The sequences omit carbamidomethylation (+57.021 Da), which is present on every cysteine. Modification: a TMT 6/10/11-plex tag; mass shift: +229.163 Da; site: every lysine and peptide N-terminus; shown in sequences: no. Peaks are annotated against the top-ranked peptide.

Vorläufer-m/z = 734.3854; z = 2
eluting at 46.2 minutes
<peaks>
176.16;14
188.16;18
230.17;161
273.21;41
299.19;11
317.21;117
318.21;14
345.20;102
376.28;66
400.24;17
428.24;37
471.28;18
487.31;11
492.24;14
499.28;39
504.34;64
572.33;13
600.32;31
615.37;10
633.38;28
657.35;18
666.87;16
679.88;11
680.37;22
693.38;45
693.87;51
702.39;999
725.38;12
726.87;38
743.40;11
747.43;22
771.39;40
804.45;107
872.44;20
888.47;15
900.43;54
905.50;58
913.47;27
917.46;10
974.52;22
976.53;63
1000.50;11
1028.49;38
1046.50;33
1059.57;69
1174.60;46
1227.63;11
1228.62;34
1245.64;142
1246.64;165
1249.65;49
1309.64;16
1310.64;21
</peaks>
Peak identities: 376.28 is y1 | 504.34 is y2 | 633.38 is y3 | 747.43 is y4 | 804.45 is y5 | 905.50 is y6 | 976.53 is y7 | 345.20 is b1 | 492.24 is b2 | 487.31 is y2-NH3 | 615.37 is y3-H2O | 888.47 is y6-NH3 | 1059.57 is y8-CH4SO | 428.24 is b2-CH4SO | 499.28 is b3-CH4SO | 600.32 is b4-CH4SO | 657.35 is b5-CH4SO | 771.39 is b6-CH4SO | 900.43 is b7-CH4SO | 1028.49 is b8-CH4SO | 317.21 is a1 | 702.39 is parent-CH4SO++ | 725.38 is parent-H2O++ | 230.17 is cleaved tag
Potential peptides:
1) DM(+15.99)ATGNEQK [0.99]
PTMs: oxidation on M2; Molecular formula: C54[13C]8H104N14[15N]2O22S; Mass error: +8.3 ppm; Explained intensity: 70%; Bond coverage: 8 of 8; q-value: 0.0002; Organism: Desulfitobacterium hafniense; Observed mass: 1466.756 Da

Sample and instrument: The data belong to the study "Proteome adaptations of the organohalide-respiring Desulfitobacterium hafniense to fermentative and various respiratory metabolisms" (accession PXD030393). Origin (species): Desulfitobacterium hafniense DCB-2. Proteins were proteolysed with trypsin. Setup: Orbitrap Fusion Lumos, HCD.